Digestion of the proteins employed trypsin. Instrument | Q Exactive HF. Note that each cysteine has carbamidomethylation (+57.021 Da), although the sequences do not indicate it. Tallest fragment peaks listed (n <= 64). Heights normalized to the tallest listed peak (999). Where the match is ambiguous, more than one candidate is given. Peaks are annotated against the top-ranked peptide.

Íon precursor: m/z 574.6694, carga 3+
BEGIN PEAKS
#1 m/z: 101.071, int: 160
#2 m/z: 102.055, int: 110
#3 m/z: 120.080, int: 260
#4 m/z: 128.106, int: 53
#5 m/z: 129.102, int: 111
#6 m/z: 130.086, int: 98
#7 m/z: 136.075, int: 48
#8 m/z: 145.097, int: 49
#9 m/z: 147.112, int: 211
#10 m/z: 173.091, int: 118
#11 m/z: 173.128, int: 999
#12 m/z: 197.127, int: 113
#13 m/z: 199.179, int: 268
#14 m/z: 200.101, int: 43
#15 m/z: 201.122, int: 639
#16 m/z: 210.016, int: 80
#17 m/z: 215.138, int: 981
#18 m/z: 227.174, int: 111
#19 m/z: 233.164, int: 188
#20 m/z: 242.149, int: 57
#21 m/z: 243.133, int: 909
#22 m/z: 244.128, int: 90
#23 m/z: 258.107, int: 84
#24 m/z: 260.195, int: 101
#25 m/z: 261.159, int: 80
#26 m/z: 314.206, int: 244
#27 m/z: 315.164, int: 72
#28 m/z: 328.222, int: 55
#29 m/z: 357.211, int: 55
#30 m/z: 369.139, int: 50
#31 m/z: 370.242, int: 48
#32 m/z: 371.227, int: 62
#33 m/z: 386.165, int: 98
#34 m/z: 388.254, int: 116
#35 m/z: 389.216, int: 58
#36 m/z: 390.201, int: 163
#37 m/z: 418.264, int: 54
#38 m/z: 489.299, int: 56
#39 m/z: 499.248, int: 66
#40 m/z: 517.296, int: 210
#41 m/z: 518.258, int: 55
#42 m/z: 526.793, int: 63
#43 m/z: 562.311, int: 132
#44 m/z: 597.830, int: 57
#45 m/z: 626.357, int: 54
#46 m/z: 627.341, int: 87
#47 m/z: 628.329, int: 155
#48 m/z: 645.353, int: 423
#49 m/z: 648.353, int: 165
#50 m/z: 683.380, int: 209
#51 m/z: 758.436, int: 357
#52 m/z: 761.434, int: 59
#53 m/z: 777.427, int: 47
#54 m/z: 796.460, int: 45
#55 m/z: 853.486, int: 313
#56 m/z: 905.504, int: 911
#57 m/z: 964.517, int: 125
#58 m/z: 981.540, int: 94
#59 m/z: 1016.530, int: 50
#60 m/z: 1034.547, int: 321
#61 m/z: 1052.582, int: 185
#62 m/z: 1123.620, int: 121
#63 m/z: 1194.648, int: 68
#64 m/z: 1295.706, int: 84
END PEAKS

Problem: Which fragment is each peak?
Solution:
| m/z | ion |
|---|---|
| 147.11 | y1 |
| 260.20 | y2 |
| 418.26 | y4 |
| 489.30 | y5 |
| 626.36 | y6 |
| 683.38 | y7 |
| 796.46 | y8 |
| 853.49 | y9 |
| 981.54 | y10 |
| 1052.58 | y11 |
| 526.79 | y11++ |
| 1123.62 | y12 |
| 562.31 | y12++ |
| 1194.65 | y13 |
| 597.83 | y13++ |
| 1295.71 | y14 |
| 648.35 | y14++ |
| 761.43 | y16++ |
| 201.12 | b2 |
| 314.21 | b3 |
| 129.10 | y1-H2O |
| 130.09 | y1-NH3 |
| 964.52 | y10-NH3 |
| 173.13 | a2 |
| 244.13 | internal TAA |
| 315.16 | internal TAAA |
| 328.22 | internal LIT |
| 357.21 | internal ITAA |
| 101.07 | immonium Q |

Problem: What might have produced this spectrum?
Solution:
  TVLITAAAQGIGHASAIK [high, 99%]
Apparently also in the isolation window: IEFIQEQLK [z=2] - b2 243.13, y3 388.25, b3 390.20, y4 517.30, y5 645.35, y6 758.44, y7 905.50, y8 1034.55